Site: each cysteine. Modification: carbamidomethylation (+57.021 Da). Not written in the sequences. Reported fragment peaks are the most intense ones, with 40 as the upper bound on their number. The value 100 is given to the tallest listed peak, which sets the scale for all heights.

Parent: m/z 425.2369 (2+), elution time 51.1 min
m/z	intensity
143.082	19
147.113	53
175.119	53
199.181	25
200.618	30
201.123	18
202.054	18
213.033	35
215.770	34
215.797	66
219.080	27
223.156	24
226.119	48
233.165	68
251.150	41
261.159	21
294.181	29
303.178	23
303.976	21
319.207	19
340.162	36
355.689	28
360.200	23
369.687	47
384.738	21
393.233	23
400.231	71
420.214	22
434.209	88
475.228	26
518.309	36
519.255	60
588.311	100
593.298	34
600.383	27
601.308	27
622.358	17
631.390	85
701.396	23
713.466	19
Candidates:
#1 FLLDNAR via the M+1 peak | 80%
Precursor neutral mass: 848.459 Da (M+1 peak)
Peak annotations: 175.119 y1, 360.200 y3, 475.228 y4, 588.311 y5, 701.396 y6, 261.159 b2, 233.165 a2

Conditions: The analysed material came from Bos taurus. Sample conditions: material: testes parenchyma. Digestion was done with trypsin. The measurements used Q Exactive as the mass spectrometer and HCD for fragmentation.